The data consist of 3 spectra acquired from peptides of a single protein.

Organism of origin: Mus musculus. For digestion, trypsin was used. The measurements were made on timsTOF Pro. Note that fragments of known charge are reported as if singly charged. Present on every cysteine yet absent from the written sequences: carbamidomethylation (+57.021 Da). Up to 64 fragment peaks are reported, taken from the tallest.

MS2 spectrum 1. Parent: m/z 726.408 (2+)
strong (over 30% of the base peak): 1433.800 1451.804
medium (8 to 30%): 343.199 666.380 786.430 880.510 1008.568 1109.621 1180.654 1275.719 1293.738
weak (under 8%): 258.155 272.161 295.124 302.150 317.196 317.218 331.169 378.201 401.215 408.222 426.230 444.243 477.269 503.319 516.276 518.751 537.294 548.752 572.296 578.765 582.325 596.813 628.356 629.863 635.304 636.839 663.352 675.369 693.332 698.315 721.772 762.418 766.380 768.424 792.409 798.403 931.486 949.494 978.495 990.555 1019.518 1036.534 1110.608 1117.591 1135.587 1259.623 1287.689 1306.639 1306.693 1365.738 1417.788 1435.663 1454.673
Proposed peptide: SALATQK[hydroxyisobutyryl]YSVAVK 0.90
Assignments: p at 1451.804; y10 at 1180.654; y11 at 1293.738; y9 at 1109.621; y8 at 1008.568; y6 at 666.380; y7 at 880.510; y11-H2O at 1275.719; b4 at 343.199; b7 at 786.430; y5 at 503.319; b10-H2O at 1117.591; b3 at 272.161; b8 at 949.494; y3 at 317.218; y10-NH3²⁺ at 582.325; b5 at 444.243; K[hydroxyisobutyryl]Y internal at 378.201; b6 at 572.296; b9-NH3 at 1019.518; b8-H2O at 931.486; b7-H2O at 768.424; b10 at 1135.587; b5-H2O at 426.230; b9 at 1036.534; y8-H2O at 990.555; b12-H2O at 1287.689

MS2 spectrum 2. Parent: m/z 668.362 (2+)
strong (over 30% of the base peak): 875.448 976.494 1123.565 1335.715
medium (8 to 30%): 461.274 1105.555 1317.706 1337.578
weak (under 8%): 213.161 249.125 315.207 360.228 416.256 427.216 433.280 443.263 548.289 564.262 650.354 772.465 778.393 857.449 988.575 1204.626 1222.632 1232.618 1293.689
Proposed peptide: LVFTPK[hydroxyisobutyryl]DGSSAK 0.90
Assignments: p at 1335.715; y8 at 875.448; y10 at 1123.565; y9 at 976.494; b4 at 461.274; y10-H2O at 1105.555; b3 at 360.228; y11 at 1222.632; y6 at 564.262; y7 at 778.393; b4-H2O at 443.263; y11-H2O at 1204.626; a4 at 433.280; b2 at 213.161; b6 at 772.465; PK[hydroxyisobutyryl]D internal at 427.216; FT internal at 249.125

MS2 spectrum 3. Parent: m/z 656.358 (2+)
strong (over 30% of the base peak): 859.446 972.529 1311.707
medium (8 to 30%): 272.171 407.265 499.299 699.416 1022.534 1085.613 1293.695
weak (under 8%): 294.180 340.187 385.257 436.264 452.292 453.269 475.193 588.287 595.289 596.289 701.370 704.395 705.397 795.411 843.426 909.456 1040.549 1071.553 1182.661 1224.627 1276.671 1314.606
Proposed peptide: EPIICK[Lactyl]NIPR 0.90
Assignments: p at 1311.707; y6 at 859.446; y7 at 972.529; y5 at 699.416; y8 at 1085.613; y2 at 272.171; b8-H2O at 1022.534; y4 at 499.299; b7-H2O at 909.456; y9 at 1182.661; b6-H2O at 795.411; y3 at 385.257; b8 at 1040.549; b4 at 453.269; b5-H2O at 595.289; b3 at 340.187

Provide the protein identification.
Isocitrate dehydrogenase [NADP], mitochondrial (Idh2, P54071).

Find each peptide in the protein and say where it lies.
SALATQKYSVAVK (100-112), EPIICKNIPR (150-159), LVFTPKDGSSAK (194-205).

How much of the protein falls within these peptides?
Together they cover 35 out of 452 residues (8%).